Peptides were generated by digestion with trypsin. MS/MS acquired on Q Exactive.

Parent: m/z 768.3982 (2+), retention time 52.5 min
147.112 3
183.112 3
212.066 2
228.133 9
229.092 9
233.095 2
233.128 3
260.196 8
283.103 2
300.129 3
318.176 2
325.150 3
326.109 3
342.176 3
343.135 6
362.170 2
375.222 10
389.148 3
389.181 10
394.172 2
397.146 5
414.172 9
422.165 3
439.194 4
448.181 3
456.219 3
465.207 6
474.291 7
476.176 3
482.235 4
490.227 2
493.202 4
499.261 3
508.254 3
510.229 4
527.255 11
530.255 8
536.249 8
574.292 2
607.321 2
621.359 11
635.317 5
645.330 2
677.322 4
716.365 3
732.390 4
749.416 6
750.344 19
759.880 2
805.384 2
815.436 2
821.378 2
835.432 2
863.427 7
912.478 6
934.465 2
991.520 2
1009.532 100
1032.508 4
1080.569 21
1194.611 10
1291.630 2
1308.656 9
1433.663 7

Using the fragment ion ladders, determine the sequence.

Neutral mass 1534.782 Da (precursor m/z 768.3982, 2+).

y ladder (C-terminus first), start = water + proton (19.018):
y1 147.112: +128.094 = K
y2 260.196: +113.084 = L/I
y3 375.222: +115.026 = D
y4 474.291: +99.069 = V
y5 621.359: +147.068 = F
y6 749.416: +128.057 = Q
y7 912.478: +163.062 = Y
y8 1009.532: +97.054 = P
y9 1080.569: +71.037 = A
y10 1194.611: +114.042 = N
y11 1308.656: +114.045 = N
Intact peptide (MH+) less the final y ion: 227.13 = possibly A + R, or L/I + N, or Q + V

The b series goes from the N-terminus, and its starting value is a proton (1.007):
b2 228.133: +227.126 = possibly A + R, or L/I + N, or Q + V
b3 342.176: +114.043 = N
b4 456.219: +114.043 = N
b5 527.255: +71.036 = A

Combined: [gap 227.126]NNAPYQFVDLK. These steps give only the mass of each gap. I and L are not distinguished.

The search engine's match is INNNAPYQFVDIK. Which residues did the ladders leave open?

IN accounts for the 227.126 gap (calc. 227.127).
Peptide mass: 1534.778 Da (calculated).

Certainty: very strong, 99%
Interpreted peaks: 147.112 is y1; 260.196 is y2; 375.222 is y3; 474.291 is y4; 621.359 is y5; 749.416 is y6; 912.478 is y7; 1009.532 is y8; 1080.569 is y9; 1194.611 is y10; 1308.656 is y11; 228.133 is b2; 342.176 is b3; 456.219 is b4; 527.255 is b5; 732.390 is y6-NH3; 991.520 is y8-H2O; 1291.630 is y11-NH3; 325.150 is b3-NH3; 439.194 is b4-NH3; 510.229 is b5-NH3; 499.261 is a5; 759.880 is prec-NH3++; 229.092 is int(NN); 300.129 is int(NNA); 343.135 is int(NNN); 362.170 is int(FVD); 389.181 is int(PYQ); 414.172 is int(NNNA); 490.227 is int(QFVD); 536.249 is int(PYQF); 635.317 is int(PYQFV); 750.344 is int(PYQFVD)
Further peaks fit a co-eluting peptide: MEQINIQFPDGNK (2+, m/z 767.37): 318.176 is y3; 389.148 is b3; 530.255 is y5; 677.322 is y6; 805.384 is y7; 1032.508 is y9